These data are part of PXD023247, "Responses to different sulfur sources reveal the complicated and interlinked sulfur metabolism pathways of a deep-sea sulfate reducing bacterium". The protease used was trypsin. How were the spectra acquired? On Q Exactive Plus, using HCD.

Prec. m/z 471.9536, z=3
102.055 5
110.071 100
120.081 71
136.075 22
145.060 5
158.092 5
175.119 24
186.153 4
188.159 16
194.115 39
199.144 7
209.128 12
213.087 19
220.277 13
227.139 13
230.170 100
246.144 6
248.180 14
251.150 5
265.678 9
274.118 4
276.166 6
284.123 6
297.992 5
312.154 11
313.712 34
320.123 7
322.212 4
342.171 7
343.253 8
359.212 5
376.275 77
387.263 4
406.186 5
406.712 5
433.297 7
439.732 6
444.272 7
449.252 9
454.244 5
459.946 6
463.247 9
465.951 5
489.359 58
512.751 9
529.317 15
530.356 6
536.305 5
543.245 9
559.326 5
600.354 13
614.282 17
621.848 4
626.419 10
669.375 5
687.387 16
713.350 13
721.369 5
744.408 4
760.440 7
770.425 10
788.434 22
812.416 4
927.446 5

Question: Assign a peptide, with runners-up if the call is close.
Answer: (+229.16)-IGEASTHLK(+229.16) [0.99]

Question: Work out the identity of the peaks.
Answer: intact tag 230.170; immonium H 110.071; y1 376.275; y2 489.359; y3^2 313.712; b6 788.434; b5 687.387; b3 529.317; b4 600.354; b6-18 770.425; y3 626.419; b7^2 463.247; b1 343.253; a6 760.440; parent-18^3 465.951; b7-18^2 454.244; y8^2 536.305; int HL 251.150; immonium E 102.055; b5-18 669.375

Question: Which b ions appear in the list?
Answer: b1, b3, b4, b5, b6 and b7.